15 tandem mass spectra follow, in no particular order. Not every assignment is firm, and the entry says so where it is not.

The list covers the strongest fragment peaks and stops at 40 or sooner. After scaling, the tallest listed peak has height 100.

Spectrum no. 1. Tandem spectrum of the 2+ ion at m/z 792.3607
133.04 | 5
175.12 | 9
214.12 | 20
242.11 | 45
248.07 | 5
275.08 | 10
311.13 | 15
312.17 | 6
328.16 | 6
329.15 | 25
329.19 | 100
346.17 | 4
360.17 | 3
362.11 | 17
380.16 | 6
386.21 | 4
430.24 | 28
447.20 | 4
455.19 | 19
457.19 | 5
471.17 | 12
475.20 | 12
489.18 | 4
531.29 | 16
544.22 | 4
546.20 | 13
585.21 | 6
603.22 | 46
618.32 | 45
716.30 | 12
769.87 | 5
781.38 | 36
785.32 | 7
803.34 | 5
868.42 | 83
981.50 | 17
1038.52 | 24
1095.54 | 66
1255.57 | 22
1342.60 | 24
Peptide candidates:
1) [Formyl]-GGVSC[Carbamidomethyl]GGLSYSTTPGR, high, 90%
PTMs: formylation on the N-terminus and carbamidomethylation on C5
Backbone bonds with an ion: 12 of 15
From protein: Keratin, type II cuticular Hb5 (KRT85, P78386)
Protein positions: 450-465
Peaks accounted for: Imm-C(cam) = 133.04, y1 = 175.12, a3 = 214.12, b3 = 242.11, int. SC[Carbamidomethyl] = 248.07, int. C[Carbamidomethyl]GG = 275.08, b4-H2O = 311.13, y3-NH3 = 312.17, b4 = 329.15, y3 = 329.19, int. SC[Carbamidomethyl]GG = 362.11, y4 = 430.24, b5-H2O = 471.17, b5 = 489.18, y5 = 531.29, b6 = 546.20, b7-H2O = 585.21, b7 = 603.22, y6 = 618.32, b8 = 716.30, y7 = 781.38, b9-H2O = 785.32, b9 = 803.34, y8 = 868.42, y9 = 981.50, y10 = 1038.52, y11 = 1095.54, y12 = 1255.57, y13 = 1342.60

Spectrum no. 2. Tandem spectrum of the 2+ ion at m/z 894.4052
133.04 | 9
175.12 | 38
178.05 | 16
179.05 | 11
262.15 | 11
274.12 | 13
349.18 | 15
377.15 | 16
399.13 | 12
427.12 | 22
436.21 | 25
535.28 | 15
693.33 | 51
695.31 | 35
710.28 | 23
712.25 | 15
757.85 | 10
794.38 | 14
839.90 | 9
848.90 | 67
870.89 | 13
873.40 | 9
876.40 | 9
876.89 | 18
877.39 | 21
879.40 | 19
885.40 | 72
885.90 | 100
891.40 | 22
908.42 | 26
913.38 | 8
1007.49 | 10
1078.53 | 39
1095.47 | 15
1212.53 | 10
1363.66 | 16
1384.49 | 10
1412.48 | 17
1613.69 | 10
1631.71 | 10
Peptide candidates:
1) LC[Carbamidomethyl]EGVEAVNVC[Carbamidomethyl]VSSSR and a sodium ion in place of a proton (+21.982 Da), position not fixed by the fragments, high, 90%
From protein: Keratin, type II cuticular Hb3 (KRT83, P78385)
Protein positions: 422-437
Peaks accounted for: Imm-C(cam) = 133.04, y1 = 175.12, y2 = 262.15, b2 = 274.12, y3 = 349.18, y4 = 436.21, y5 = 535.28, y13 2+ = 693.33, y6 = 695.31, b6 = 710.28, y14 2+ = 757.85, y7 = 794.38, precursor-H2O 2+ = 885.40, precursor-NH3 2+ = 885.90, y8-NH3 = 891.40, y8 = 908.42, y9 = 1007.49, y10 = 1078.53, y11-NH3 = 1212.53, b15 = 1613.69

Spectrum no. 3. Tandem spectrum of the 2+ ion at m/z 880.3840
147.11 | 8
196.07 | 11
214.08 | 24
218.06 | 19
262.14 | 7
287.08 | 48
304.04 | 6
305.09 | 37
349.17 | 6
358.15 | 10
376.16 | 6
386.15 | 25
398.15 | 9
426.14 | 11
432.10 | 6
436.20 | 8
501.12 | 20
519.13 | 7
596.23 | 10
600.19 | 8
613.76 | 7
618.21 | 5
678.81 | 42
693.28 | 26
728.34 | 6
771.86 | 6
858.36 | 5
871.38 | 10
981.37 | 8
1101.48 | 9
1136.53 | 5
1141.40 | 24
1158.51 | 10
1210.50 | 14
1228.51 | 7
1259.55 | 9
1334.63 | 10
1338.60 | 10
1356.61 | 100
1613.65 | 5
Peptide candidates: unassigned

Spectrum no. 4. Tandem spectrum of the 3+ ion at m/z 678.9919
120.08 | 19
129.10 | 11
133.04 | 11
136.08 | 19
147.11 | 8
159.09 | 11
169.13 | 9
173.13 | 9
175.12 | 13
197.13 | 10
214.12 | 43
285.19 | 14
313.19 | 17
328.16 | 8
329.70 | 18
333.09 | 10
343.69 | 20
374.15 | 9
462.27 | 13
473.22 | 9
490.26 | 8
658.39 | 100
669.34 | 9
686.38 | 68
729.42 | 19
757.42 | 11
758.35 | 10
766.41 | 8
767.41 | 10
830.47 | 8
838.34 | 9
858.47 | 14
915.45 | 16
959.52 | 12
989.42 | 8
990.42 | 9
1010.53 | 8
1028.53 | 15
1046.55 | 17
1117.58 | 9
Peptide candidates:
1) GGVVC[Carbamidomethyl]GDLC[Carbamidomethyl]ASTT[Formyl]APVVSTR, very low, 35%
2) GGVVC[Carbamidomethyl]GDLC[Carbamidomethyl]ASTTAPVVS[Formyl]TR, very low, 20%
3) GGVVC[Carbamidomethyl]GDLC[Carbamidomethyl]AST[Formyl]TAPVVSTR, very low, 15%
4) GGVVC[Carbamidomethyl]GDLC[Carbamidomethyl]ASTTAPVVST[Formyl]R, very low, 10%
5) something unlisted, very low, 20%
From protein: Keratin, type II cuticular Hb6 (KRT86, O43790)
Protein positions: 433-452
Peaks accounted for (best match): Imm-C(cam) = 133.04, int. PV-CO = 169.13, y1 = 175.12, int. PV = 197.13, b3 = 214.12, a4 = 285.19, b4 = 313.19, y6 2+ = 329.70, int. C[Carbamidomethyl]GD = 333.09, y4 = 462.27, b5 = 473.22, y6 = 658.39, y7 = 729.42, b8 = 758.35, y8 = 858.47, y9 = 959.52, b10 = 989.42, b10 isotope = 990.42, y10-H2O = 1028.53, y10 = 1046.55, y11 = 1117.58

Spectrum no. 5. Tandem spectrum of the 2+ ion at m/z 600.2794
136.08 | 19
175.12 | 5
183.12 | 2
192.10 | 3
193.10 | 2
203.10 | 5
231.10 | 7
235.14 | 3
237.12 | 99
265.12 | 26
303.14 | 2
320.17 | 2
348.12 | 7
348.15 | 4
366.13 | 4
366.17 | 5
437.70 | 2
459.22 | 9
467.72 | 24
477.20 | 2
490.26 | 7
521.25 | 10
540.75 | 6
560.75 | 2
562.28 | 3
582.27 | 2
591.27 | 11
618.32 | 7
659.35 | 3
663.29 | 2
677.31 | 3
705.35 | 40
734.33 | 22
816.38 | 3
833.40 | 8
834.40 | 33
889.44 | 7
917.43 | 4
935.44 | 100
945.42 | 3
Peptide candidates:
1) TYTESQS[Formyl]SLR, low, 45%
2) TYTESQSS[Formyl]LR, low, 45%
From protein: PDZ and LIM domain protein 2 (PDLIM2, Q96JY6)
Protein positions: 110-119
Peaks accounted for (best match): Imm-Y = 136.08, y1 = 175.12, int. TE-CO = 203.10, int. TE = 231.10, a2 = 237.12, b2 = 265.12, b3-H2O = 348.15, b3 = 366.17, y8-H2O 2+ = 459.22, b4-H2O = 477.20, y4 = 490.26, y9-H2O 2+ = 540.75, precursor-H2O 2+ = 591.27, y5 = 618.32, y6 = 705.35, y7-H2O = 816.38, y7 = 834.40, y8-H2O = 917.43, y8 = 935.44

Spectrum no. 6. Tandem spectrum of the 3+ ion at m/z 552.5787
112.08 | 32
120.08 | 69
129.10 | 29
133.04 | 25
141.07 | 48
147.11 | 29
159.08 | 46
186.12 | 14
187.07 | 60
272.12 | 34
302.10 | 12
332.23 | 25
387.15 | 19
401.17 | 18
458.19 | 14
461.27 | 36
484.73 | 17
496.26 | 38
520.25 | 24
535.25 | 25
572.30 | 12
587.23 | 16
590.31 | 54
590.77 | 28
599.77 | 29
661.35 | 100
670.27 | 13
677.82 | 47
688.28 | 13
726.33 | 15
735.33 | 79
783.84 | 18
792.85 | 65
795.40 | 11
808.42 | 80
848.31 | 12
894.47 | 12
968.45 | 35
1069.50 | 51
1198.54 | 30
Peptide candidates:
1) ADDK[Formyl]ETC[Carbamidomethyl]FAEEGKK, high, 90%
PTMs: formylation on K4 and carbamidomethylation on C7
Backbone bonds with an ion: 12 of 13
From protein: Albumin (ALB, P02768)
Protein positions: 585-598
Peaks accounted for: Imm-F = 120.08, y1-H2O = 129.10, Imm-C(cam) = 133.04, y1 = 147.11, a2 = 159.08, int. GK = 186.12, b2 = 187.07, int. DK[Formyl] = 272.12, b3 = 302.10, y3 = 332.23, int. DDK[Formyl] = 387.15, int. DK[Formyl]E = 401.17, b4 = 458.19, y4 = 461.27, y8 2+ = 484.73, y9 2+ = 535.25, y5-H2O = 572.30, b5 = 587.23, y5 = 590.31, y10-H2O 2+ = 590.77, y10 2+ = 599.77, y6 = 661.35, b6-H2O = 670.27, y11 2+ = 677.82, b6 = 688.28, y12-H2O 2+ = 726.33, y12 2+ = 735.33, y13-H2O 2+ = 783.84, y13 2+ = 792.85, y7 = 808.42, b7 = 848.31, y8 = 968.45, y9 = 1069.50, y10 = 1198.54

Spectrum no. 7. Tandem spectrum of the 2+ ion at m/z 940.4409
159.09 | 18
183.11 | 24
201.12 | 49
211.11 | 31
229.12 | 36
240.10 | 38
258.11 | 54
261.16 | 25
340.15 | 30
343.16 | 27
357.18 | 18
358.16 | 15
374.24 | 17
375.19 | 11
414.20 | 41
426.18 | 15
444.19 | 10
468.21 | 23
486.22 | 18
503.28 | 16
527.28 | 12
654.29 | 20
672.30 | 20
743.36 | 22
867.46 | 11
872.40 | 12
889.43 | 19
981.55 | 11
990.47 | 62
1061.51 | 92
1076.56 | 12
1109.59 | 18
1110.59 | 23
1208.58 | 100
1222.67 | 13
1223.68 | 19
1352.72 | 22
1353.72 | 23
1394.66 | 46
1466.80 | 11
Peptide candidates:
1) EVEQWFATQT[Formyl]EELNK, high, 85%
2) something unlisted, very low, 15%
PTMs: formylation on T10
Backbone bonds with an ion: 10 of 14
Peaks accounted for: Imm-W = 159.09, a2 = 201.12, b2-H2O = 211.11, b2 = 229.12, int. EQ-H2O = 240.10, int. EQ = 258.11, y2 = 261.16, b3-H2O = 340.15, int. VEQ = 357.18, b3 = 358.16, y3 = 374.24, int. EQW-H2O = 426.18, int. EQW = 444.19, b4-H2O = 468.21, b4 = 486.22, y4 = 503.28, b5-H2O = 654.29, b5 = 672.30, y6-H2O = 743.36, b7-H2O = 872.40, y7 = 889.43, y8 = 990.47, y9 = 1061.51, y10 = 1208.58, y11 = 1394.66

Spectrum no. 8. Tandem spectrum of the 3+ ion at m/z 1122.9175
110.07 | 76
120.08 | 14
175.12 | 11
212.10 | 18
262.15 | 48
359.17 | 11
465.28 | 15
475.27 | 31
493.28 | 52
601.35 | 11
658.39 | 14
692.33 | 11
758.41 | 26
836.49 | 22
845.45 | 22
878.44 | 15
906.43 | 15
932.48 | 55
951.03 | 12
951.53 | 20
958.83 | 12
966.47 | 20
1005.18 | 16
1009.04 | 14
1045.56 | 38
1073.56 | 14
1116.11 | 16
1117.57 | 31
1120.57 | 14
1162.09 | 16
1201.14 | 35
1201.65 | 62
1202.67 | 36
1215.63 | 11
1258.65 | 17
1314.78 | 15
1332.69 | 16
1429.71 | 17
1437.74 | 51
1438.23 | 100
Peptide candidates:
1) IITHPNFNGNTLDNDIMLIK[Carbamidomethyl]LSSPATLNSR, very low, 25%
2) IITHPNFNGNTLDNDIM[Carbamidomethyl]LIKLSSPATLNSR, very low, 5%
3) something unlisted, moderate, 70%
Peaks accounted for (best match): Imm-H = 110.07, Imm-F = 120.08, y1 = 175.12, y2 = 262.15, y3-NH3 = 359.17, b4 = 465.28, y7 = 758.41, y8 = 845.45, y9 = 932.48, y10 = 1045.56, y22 2+ = 1215.63

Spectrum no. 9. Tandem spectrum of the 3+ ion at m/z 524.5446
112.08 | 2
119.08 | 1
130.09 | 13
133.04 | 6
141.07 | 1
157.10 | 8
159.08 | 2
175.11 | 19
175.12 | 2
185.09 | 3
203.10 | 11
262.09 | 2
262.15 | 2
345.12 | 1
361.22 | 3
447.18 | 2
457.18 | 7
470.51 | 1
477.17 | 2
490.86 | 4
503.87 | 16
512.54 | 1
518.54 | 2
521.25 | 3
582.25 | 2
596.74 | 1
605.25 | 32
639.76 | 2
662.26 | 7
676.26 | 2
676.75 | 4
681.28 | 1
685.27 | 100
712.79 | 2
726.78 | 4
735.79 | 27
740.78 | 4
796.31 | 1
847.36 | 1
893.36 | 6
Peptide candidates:
1) TTC[Carbamidomethyl]C[Carbamidomethyl]RPS[Formyl]C[Carbamidomethyl]C[Carbamidomethyl]VSR, high, 90%
PTMs: carbamidomethylation on C3, carbamidomethylation on C4, formylation on S7, carbamidomethylation on C8 and carbamidomethylation on C9
Backbone bonds with an ion: 10 of 11
From protein: Keratin-associated protein 4-4 (KRTAP4-4, Q9BYR3)
Protein positions: 143-154
Peaks accounted for: Imm-C(cam) = 133.04, a2 = 175.11, y1 = 175.12, b2-H2O = 185.09, b2 = 203.10, int. TC[Carbamidomethyl] = 262.09, y2 = 262.15, b3-H2O = 345.12, y3 = 361.22, y7 2+ = 447.18, y10 3+ = 457.18, int. C[Carbamidomethyl]C[Carbamidomethyl]R = 477.17, y11 3+ = 490.86, precursor-H2O 3+ = 518.54, y4 = 521.25, y9-NH3 2+ = 596.74, y9 2+ = 605.25, y10-H2O 2+ = 676.26, y10-NH3 2+ = 676.75, y5 = 681.28, y10 2+ = 685.27, y11-H2O 2+ = 726.78, y11 2+ = 735.79, y6 = 796.31, y7 = 893.36

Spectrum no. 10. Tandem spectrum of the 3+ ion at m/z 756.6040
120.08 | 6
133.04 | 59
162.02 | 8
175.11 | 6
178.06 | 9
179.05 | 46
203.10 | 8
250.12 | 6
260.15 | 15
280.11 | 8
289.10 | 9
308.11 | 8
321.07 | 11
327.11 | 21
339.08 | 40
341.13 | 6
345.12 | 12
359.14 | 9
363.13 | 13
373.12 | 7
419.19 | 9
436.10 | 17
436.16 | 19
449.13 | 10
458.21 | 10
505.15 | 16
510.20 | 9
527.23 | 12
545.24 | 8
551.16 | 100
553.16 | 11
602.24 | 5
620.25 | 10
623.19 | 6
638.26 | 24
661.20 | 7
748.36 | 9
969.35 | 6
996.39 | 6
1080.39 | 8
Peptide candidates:
1) TTC[Carbamidomethyl]FQPTC[Carbamidomethyl]VSSC[Carbamidomethyl]C[Carbamidomethyl]QPS[Formyl]C[Carbamidomethyl]C[Carbamidomethyl], low, 40%
2) something unlisted, low, 60%
Peaks accounted for: Imm-F = 120.08, Imm-C(cam) = 133.04, a2 = 175.11, y1 = 179.05, b2 = 203.10, int. C[Carbamidomethyl]F-CO = 280.11, int. C[Carbamidomethyl]Q = 289.10, int. C[Carbamidomethyl]F = 308.11, y2-H2O = 321.07, y2 = 339.08, int. PTC[Carbamidomethyl]-H2O = 341.13, b3-H2O = 345.12, int. PTC[Carbamidomethyl] = 359.14, b3 = 363.13, int. PS[Formyl]C[Carbamidomethyl] = 373.12, y3-H2O = 436.10, int. C[Carbamidomethyl]FQ = 436.16, int. C[Carbamidomethyl]C[Carbamidomethyl]Q = 449.13, int. PTC[Carbamidomethyl]V = 458.21, b4 = 510.20, int. PTC[Carbamidomethyl]VS = 545.24, y4 = 551.16, b5-H2O = 620.25, b5 = 638.26, y5-H2O = 661.20, b8 = 996.39

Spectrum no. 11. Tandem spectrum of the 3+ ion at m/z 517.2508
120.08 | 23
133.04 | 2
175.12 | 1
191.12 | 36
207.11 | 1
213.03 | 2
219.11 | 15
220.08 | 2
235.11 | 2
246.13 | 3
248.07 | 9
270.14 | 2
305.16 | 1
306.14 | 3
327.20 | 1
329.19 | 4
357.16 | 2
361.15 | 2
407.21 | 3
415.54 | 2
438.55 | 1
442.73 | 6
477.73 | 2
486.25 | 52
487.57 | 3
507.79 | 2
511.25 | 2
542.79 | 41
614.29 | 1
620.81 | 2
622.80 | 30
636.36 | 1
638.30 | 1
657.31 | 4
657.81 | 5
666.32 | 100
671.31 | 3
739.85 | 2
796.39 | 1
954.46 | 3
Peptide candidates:
1) AFSC[Carbamidomethyl]ISAC[Carbamidomethyl]GPR[Methyl]PGR, high, 85%
2) something unlisted, very low, 15%
PTMs: carbamidomethylation on C4, carbamidomethylation on C8 and methylation on R11
Backbone bonds with an ion: 10 of 13
Peaks accounted for: Imm-F = 120.08, Imm-C(cam) = 133.04, y1 = 175.12, a2 = 191.12, int. FS-CO = 207.11, b2 = 219.11, int. SC[Carbamidomethyl]-CO = 220.08, int. FS = 235.11, int. SC[Carbamidomethyl] = 248.07, b3 = 306.14, y6 2+ = 327.20, y3 = 329.19, int. SC[Carbamidomethyl]I = 361.15, y7 2+ = 407.21, y11 3+ = 415.54, y8 2+ = 442.73, y9-NH3 2+ = 477.73, y9 2+ = 486.25, precursor-H2O 3+ = 511.25, y10 2+ = 542.79, y11-NH3 2+ = 614.29, y11 2+ = 622.80, y6-NH3 = 636.36, y12-H2O 2+ = 657.31, y12-NH3 2+ = 657.81, y12 2+ = 666.32, y13 2+ = 739.85, y7-NH3 = 796.39, y9-NH3 = 954.46

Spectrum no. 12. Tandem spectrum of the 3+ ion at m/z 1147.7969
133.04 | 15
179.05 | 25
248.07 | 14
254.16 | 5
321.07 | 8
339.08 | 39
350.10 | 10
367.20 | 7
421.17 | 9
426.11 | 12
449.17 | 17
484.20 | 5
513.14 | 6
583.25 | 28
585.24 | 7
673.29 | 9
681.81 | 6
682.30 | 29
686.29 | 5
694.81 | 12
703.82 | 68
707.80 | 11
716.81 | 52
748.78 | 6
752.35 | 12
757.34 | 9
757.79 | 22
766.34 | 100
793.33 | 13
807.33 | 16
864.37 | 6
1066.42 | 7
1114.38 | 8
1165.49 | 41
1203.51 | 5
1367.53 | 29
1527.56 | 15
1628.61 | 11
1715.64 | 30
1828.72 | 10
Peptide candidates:
1) VSC[Carbamidomethyl]HTTC[Carbamidomethyl]YRPTC[Trioxidation]VISTC[Carbamidomethyl]PRPLC[Carbamidomethyl]C[Carbamidomethyl]ASSC[Carbamidomethyl]C[Carbamidomethyl], high, 90%
PTMs: carbamidomethylation on C3, carbamidomethylation on C7, trioxidation on C12, carbamidomethylation on C17, carbamidomethylation on C22, carbamidomethylation on C23, carbamidomethylation on C27 and carbamidomethylation on C28
Backbone bonds with an ion: 16 of 27
Peaks accounted for: Imm-C(cam) = 133.04, y1 = 179.05, int. SC[Carbamidomethyl] = 248.07, int. RP = 254.16, y2-H2O = 321.07, y2 = 339.08, int. PTC[Trioxidation] = 350.10, y3 = 426.11, int. PTC[Trioxidation]V = 449.17, b4 = 484.20, y4 = 513.14, b9 2+ = 583.25, b5 = 585.24, b11-H2O 2+ = 673.29, b11 2+ = 682.30, b6 = 686.29, b12-H2O 2+ = 748.78, b12 2+ = 757.79, b13 2+ = 807.33, y9 = 1114.38, b9 = 1165.49, y11 = 1367.53, y12 = 1527.56, y13 = 1628.61, y14 = 1715.64, y15 = 1828.72

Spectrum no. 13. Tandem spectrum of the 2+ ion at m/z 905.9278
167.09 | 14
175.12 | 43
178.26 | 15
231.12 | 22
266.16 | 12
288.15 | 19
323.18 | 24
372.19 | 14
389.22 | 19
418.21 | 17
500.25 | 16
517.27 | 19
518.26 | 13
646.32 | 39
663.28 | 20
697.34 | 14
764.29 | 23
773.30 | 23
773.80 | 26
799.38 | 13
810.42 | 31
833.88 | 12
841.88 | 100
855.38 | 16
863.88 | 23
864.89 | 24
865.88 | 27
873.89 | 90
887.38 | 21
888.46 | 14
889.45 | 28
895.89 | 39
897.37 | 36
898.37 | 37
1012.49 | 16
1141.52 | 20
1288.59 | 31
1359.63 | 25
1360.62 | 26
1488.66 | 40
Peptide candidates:
1) KH[Carbamidomethyl]EAFESDLAAHQDR, moderate, 70%
2) something unlisted, very low, 30%
Peaks accounted for: y1 = 175.12, b2 = 323.18, y3 = 418.21, y6 = 697.34, b6 = 799.38, y7 = 810.42, y14 2+ = 841.88, y9 = 1012.49, y10 = 1141.52, y11 = 1288.59, y12 = 1359.63, y12 isotope = 1360.62, y13 = 1488.66

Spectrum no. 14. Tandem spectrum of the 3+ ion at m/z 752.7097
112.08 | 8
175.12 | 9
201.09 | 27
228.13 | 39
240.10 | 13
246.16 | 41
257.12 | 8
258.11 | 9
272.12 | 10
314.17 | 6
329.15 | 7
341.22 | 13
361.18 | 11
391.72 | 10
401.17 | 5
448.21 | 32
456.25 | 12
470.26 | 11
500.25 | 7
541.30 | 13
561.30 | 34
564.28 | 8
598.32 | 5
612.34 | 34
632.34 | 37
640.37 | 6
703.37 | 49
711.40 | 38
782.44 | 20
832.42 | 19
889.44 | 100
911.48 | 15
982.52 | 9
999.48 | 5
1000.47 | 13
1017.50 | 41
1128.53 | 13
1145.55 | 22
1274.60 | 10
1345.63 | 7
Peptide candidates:
1) [Formyl]-AKLEAAVAEAEQQGEAALSDAR, high, 85%
2) something unlisted, very low, 15%
PTMs: formylation on the N-terminus
Backbone bonds with an ion: 20 of 21
From protein: Keratin, type II cuticular Hb5 (KRT85, P78386)
Protein positions: 361-382
Peaks accounted for: y1 = 175.12, int. EA = 201.09, b2 = 228.13, int. EQ-H2O = 240.10, y2 = 246.16, int. QQ = 257.12, int. EQ = 258.11, int. EAA = 272.12, int. LEA = 314.17, int. AEQ = 329.15, b3 = 341.22, y3 = 361.18, b8 2+ = 391.72, int. AEAE = 401.17, y4 = 448.21, b9 2+ = 456.25, b4 = 470.26, y10-H2O 2+ = 500.25, b5 = 541.30, y5 = 561.30, y11-H2O 2+ = 564.28, b6 = 612.34, y6 = 632.34, y7 = 703.37, b7 = 711.40, b8 = 782.44, y8 = 832.42, y9 = 889.44, b9 = 911.48, b10 = 982.52, y10-H2O = 999.48, y10-NH3 = 1000.47, y10 = 1017.50, y11-NH3 = 1128.53, y11 = 1145.55, y12 = 1274.60, y13 = 1345.63

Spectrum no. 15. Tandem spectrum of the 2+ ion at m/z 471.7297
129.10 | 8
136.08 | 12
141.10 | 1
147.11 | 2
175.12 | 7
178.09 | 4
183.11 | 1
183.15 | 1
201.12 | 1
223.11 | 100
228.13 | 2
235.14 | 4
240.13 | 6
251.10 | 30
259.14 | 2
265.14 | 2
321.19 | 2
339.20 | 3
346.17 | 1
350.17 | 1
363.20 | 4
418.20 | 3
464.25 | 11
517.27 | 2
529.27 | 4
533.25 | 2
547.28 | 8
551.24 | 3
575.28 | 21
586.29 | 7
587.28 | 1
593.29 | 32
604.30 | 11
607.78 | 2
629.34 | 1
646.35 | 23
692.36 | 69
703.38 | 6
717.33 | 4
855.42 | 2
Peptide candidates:
1) SYVT[Formyl]TSTR, high, 90%
PTMs: formylation on T4
Backbone bonds with an ion: 6 of 7
From protein: Vimentin (VIM, P08670)
Protein positions: 29-36
Peaks accounted for: Imm-Y = 136.08, y1 = 175.12, a2 = 223.11, b2 = 251.10, y2-NH3 = 259.14, y3-NH3 = 346.17, b3 = 350.17, y3 = 363.20, y4 = 464.25, y5-H2O = 575.28, y5 = 593.29, y6 = 692.36, y7 = 855.42

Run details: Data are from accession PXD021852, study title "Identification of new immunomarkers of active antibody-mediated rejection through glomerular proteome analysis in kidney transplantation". Sampled organism(s): Homo sapiens. Fifty glomerular sections laser-microdissected from FFPE biopsies; formalin cross-link reversal, short SDS-PAGE, in-gel trypsin digestion; nanoLC C18 50 cm, 55 min gradient, Orbitrap Fusion Lumos positive DDA HCD; Mascot search, label-free XIC quantification. Proteins were cut into peptides with trypsin. Instrument: Orbitrap Fusion Lumos.